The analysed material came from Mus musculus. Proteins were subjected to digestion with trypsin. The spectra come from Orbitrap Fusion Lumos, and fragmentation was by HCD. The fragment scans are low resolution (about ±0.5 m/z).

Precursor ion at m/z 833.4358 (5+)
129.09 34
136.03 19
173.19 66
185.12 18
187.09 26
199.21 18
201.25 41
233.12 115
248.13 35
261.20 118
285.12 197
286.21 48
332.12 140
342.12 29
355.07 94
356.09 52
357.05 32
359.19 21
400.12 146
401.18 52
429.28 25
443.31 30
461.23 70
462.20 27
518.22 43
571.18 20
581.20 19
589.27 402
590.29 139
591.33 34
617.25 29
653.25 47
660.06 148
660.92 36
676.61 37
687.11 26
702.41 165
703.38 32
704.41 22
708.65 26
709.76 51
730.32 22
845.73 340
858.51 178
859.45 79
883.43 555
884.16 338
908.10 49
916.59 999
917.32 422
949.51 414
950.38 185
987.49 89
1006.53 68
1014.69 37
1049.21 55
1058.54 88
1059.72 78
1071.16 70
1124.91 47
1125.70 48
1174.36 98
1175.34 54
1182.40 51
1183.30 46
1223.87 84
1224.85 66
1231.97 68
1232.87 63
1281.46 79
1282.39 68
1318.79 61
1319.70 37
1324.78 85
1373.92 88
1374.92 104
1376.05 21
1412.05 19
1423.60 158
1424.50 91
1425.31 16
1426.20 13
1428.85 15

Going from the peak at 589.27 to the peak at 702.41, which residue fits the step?
Gap 113.14: leucine or isoleucine (L/I), residue mass 113.08.

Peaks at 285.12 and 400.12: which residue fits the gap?
Observed 115.00, residue mass 115.03, matched to aspartate (D).

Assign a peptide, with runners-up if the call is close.
FHDPDSAVVAQHLTNTVFVDRALIVVPYAEGVIPDETK [0.99]

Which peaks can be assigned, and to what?
mz,ion
248.13,y2
589.27,y5
702.41,y6
858.51,y8
987.49,y9
1058.54,y10
660.06,y12++
285.12,b2
400.12,b3
917.32,b17++
845.73,b23+++
883.43,b24+++
1423.60,b26++
949.51,b26+++
129.09,y1-H2O
359.19,y3-H2O
571.18,y5-H2O
916.59,y25+++ or b25+++
1373.92,y25++ or b25++
136.03,imm Y
590.29,y5 isotope
703.38,y6 isotope
859.45,y8 isotope

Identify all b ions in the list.
b2, b3, b17, b23, b24 and b26.

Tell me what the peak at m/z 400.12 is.
What appears at m/z 400.12 is b3, namely the first 3 residues (FHD), charge 1+.